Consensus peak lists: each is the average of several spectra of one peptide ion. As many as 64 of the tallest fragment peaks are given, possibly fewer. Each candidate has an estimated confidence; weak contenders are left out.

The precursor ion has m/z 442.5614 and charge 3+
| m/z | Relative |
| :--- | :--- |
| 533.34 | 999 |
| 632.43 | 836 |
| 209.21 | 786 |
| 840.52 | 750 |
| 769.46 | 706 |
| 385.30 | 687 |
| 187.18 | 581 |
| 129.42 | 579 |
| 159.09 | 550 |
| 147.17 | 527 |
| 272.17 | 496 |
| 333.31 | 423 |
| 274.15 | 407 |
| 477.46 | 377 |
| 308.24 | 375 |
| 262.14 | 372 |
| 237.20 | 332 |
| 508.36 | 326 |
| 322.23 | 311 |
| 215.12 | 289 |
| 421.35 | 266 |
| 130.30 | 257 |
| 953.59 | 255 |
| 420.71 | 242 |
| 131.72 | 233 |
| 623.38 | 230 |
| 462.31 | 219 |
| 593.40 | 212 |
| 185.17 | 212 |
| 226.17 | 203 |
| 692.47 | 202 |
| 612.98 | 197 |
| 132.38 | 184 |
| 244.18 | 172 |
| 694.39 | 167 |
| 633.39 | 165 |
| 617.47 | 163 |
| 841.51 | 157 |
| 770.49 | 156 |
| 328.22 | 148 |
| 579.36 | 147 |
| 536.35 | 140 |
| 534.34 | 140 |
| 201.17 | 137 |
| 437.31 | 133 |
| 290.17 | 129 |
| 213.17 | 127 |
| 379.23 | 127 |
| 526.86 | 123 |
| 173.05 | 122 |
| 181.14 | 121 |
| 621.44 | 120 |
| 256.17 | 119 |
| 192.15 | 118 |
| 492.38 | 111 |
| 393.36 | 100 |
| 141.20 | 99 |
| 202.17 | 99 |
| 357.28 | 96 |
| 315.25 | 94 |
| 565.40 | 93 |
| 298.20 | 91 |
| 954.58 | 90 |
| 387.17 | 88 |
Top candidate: TGDVLAHVAEADK
P(correct): 99%
Modified residues: none
Molecular formula: C56H92N16O21
Backbone bonds with an ion: 12 of 12
Order not fixed by the main ion series: none
Peak assignments:
| m/z | ion |
|---|---|
| 131.72 | y2²⁺ |
| 147.17 | y1 |
| 159.09 | b2 |
| 244.18 | y2-H2O |
| 256.17 | b3-H2O |
| 262.14 | y2 |
| 274.15 | b3 |
| 315.25 | y3-H2O |
| 333.31 | y3 |
| 385.30 | y7²⁺ |
| 420.71 | y8²⁺ |
| 462.31 | y4 |
| 477.46 | y9²⁺ |
| 526.86 | y10²⁺ |
| 533.34 | y5 |
| 534.34 | y5 13C |
| 612.98 | y12²⁺ |
| 632.43 | y6 |
| 633.39 | y6 13C |
| 694.39 | b7 |
| 769.46 | y7 |
| 770.49 | y7 13C |
| 840.52 | y8 |
| 841.51 | y8 13C |
| 953.59 | y9 |
| 954.58 | y9 13C |

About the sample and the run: Origin (species): Zea mays. Fragmentation = HCD. Fragment tolerance: 0.5 m/z.